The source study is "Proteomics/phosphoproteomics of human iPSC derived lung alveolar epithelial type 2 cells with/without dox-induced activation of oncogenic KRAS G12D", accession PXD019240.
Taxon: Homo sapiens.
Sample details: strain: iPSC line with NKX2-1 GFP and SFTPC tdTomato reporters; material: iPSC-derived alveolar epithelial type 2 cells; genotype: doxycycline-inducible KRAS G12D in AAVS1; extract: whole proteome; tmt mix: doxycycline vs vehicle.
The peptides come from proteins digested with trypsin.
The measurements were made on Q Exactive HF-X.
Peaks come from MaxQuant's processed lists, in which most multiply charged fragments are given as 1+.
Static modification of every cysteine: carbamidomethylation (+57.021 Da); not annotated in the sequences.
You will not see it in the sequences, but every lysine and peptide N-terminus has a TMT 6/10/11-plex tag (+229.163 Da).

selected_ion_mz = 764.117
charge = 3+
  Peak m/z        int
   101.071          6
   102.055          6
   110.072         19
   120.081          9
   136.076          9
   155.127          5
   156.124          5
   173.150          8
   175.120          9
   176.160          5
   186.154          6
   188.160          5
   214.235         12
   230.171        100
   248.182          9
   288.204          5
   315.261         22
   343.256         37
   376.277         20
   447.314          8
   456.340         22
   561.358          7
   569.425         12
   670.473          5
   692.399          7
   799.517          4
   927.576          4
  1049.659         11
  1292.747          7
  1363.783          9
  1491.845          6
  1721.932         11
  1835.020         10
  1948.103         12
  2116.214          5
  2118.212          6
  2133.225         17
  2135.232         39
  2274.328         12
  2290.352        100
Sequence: IILTEQANEKMNAK (0.99)
Modifications: only the fixed ones
Formula: C92[13C]12H179N22[15N]3O29S
Monoisotopic mass: 2289.3335 Da
Explained intensity: 70%
Backbone bonds with an ion: 12 of 13
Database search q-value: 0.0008
Neutral mass: 2289.329 Da
Identified fragments:
101.071: immonium Q
102.055: immonium E
230.171: intact tag
315.261: a1+
343.256: b1+
376.277: y1+
447.314: y2+
456.340: b2+
561.358: y3+
569.425: b3+
670.473: b4+
692.399: y4+
799.517: b5+
927.576: b6+
1049.659: y5+
1292.747: y7+
1363.783: y8+
1491.845: y9+
1721.932: y11+
1835.020: y12+
1948.103: y13+
2290.352: precursor+